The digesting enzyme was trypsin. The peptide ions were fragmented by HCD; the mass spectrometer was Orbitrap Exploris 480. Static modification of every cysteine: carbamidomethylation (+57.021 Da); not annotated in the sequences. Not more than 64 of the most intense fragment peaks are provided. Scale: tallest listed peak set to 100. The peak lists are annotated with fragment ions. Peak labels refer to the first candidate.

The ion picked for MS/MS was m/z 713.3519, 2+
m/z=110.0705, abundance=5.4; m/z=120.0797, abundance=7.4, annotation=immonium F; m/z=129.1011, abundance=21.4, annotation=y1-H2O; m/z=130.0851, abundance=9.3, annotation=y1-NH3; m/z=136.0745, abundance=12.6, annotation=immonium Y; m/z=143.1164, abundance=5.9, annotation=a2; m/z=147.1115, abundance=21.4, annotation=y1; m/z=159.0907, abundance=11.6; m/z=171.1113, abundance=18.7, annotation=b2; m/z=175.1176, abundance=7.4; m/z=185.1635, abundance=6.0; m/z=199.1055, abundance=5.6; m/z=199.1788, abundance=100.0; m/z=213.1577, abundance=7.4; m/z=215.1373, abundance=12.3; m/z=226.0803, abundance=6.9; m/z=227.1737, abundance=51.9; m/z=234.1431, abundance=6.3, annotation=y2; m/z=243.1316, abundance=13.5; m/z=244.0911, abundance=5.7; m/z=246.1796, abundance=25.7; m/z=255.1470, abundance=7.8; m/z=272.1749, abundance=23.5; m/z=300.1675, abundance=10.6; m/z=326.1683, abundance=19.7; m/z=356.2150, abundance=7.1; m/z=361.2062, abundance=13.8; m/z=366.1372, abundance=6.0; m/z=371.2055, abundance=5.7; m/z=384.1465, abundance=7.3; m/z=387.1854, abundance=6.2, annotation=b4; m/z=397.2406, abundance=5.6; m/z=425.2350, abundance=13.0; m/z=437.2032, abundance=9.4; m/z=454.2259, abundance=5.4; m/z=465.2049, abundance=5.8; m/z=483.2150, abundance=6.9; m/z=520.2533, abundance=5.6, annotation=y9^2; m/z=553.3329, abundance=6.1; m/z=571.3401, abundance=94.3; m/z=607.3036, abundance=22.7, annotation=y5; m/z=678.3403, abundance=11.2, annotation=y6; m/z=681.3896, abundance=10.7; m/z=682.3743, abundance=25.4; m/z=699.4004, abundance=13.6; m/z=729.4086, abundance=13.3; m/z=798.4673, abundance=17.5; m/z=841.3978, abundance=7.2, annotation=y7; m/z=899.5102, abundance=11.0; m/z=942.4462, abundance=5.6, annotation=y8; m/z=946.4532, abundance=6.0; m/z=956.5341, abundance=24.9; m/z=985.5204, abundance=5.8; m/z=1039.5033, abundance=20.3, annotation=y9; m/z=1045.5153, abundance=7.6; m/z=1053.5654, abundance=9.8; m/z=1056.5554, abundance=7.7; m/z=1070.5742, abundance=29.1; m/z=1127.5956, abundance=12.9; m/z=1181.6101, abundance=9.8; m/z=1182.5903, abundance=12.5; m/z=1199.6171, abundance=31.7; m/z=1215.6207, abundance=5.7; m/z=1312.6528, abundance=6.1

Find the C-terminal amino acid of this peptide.
Lysine, K.

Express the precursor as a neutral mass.
That works out to 1424.689 Da: (m/z − 1.00728) × 2.

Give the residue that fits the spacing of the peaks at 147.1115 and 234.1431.
Taking the difference yields 87.0316, in agreement with serine (S), residue mass 87.0320.

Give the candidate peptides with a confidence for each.
IGTDPTYAPFESK (prob. 0.99)
Probably mixed in: ILENGTVQPLDVK (2+, m/z 713.40): 227.1737 [b2] | 246.1796 [y2] | 356.2150 [b3] | 361.2062 [y3] | 571.3401 [y5] | 699.4004 [y6] | 798.4673 [y7] | 899.5102 [y8] | 956.5341 [y9] | 1070.5742 [y10] | 1199.6171 [y11]